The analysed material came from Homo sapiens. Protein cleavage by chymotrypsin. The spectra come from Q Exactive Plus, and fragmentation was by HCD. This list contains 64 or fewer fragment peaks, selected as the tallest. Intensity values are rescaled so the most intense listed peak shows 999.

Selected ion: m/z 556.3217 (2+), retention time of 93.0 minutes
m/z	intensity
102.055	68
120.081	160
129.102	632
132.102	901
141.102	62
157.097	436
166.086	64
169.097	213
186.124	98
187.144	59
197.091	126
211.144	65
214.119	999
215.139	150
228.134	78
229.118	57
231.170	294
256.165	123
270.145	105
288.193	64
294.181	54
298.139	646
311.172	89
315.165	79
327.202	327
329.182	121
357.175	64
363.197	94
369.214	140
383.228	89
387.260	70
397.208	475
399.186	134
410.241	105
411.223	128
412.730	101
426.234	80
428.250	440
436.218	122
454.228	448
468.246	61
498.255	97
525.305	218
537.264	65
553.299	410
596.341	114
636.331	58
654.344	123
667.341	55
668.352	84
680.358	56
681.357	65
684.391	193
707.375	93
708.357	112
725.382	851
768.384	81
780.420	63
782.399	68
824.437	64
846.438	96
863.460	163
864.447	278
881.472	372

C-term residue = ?
L/I (leucine or isoleucine).

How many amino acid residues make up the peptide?
The peptide is 11 residues long.

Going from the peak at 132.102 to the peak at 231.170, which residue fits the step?
The spacing of 99.068 matches valine (V), whose residue mass is 99.068.

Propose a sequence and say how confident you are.
VNITPAEVGVL - 0.99

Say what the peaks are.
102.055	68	imm E
120.081	160	unassigned
129.102	632	VG-CO internal
132.102	901	y1
141.102	62	PA-CO internal
157.097	436	VG internal
166.086	64	unassigned
169.097	213	PA internal
186.124	98	a2
187.144	59	IT-CO internal
197.091	126	b2-NH3
211.144	65	unassigned
214.119	999	b2
215.139	150	IT internal
228.134	78	NI internal
229.118	57	EV internal
231.170	294	y2
256.165	123	VGV internal
270.145	105	TPA internal
288.193	64	y3
294.181	54	unassigned
298.139	646	PAE internal
311.172	89	NIT-H2O internal
315.165	79	unassigned
327.202	327	b3
329.182	121	NIT internal
357.175	64	AEVG internal
363.197	94	unassigned
369.214	140	unassigned
383.228	89	ITPA internal
387.260	70	y4
397.208	475	PAEV internal
399.186	134	TPAE internal
410.241	105	b4-H2O
411.223	128	b4-NH3
412.730	101	unassigned
426.234	80	NITP internal
428.250	440	b4
436.218	122	unassigned
454.228	448	PAEVG internal
468.246	61	unassigned
498.255	97	unassigned
525.305	218	b5
537.264	65	unassigned
553.299	410	PAEVGV internal
596.341	114	b6
636.331	58	unassigned
654.344	123	unassigned
667.341	55	unassigned
668.352	84	unassigned
680.358	56	unassigned
681.357	65	unassigned
684.391	193	y7
707.375	93	b7-H2O
708.357	112	b7-NH3
725.382	851	b7
768.384	81	unassigned
780.420	63	unassigned
782.399	68	unassigned
824.437	64	unassigned
846.438	96	unassigned
863.460	163	b9-H2O
864.447	278	b9-NH3
881.472	372	b9

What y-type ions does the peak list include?
y1, y2, y3, y4 and y7.

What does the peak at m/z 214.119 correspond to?
m/z 214.119 is identified as b2, representing the first 2 residues (VN), charge 1+.

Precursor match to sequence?
Taking 556.3215 as the calculated m/z, the error equals +0.3 ppm.

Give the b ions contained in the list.
b2, b3, b4, b5, b6, b7 and b9.